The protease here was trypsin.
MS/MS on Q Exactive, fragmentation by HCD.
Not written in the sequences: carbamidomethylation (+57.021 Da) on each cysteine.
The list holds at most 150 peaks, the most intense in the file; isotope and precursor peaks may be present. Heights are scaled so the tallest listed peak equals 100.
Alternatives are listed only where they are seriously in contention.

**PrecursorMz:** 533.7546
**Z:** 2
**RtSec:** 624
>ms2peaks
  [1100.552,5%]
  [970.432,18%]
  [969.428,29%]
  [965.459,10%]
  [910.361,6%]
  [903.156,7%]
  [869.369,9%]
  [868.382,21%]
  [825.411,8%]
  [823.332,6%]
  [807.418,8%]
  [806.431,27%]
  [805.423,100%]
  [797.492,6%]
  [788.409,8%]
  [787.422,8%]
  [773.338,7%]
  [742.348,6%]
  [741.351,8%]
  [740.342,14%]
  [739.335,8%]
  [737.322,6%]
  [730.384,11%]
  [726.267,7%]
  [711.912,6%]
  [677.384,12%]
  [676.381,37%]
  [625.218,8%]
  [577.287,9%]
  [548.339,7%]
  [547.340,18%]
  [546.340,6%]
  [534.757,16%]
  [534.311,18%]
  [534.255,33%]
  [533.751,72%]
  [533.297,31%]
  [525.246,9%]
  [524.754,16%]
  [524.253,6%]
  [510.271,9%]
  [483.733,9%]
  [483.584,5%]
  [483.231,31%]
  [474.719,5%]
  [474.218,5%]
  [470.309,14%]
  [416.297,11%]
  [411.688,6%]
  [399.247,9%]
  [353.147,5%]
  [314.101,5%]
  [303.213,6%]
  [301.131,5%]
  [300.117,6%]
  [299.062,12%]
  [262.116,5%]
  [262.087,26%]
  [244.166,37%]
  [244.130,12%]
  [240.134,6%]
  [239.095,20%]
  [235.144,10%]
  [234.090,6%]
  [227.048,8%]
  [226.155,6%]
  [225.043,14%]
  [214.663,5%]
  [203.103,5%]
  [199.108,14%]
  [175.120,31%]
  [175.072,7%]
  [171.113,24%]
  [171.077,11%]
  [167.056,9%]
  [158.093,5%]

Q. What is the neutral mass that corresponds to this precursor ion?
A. Applying (m/z − 1.00728) × 2 yields 1065.495 Da.

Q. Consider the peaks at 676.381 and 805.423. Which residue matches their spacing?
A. The match is glutamate (E): gap 129.042, residue mass 129.043.

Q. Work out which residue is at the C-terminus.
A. Arginine (R)

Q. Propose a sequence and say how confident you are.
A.
1. TCEEMIKR - 99%

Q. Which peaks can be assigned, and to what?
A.
ion	m/z
y1+	175.120
y2+	303.213
y3+	416.297
y4+	547.340
y5+	676.381
y6+	805.423
y7+	965.459
y7++	483.231
b2+	262.087
y1-NH3+	158.093
y6-H2O+	787.422
y6-NH3+	788.409
a2+	234.090
precursor-H2O++	524.754
precursor-NH3++	525.246
y7++ 13C	483.733
y4+ 13C	548.339
y5+ 13C	677.384
y6+ 13C	806.431

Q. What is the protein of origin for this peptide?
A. Ribulose bisphosphate carboxylase large chain (rbcL, Q3C1J4, Nicotiana sylvestris), residues 246 to 253.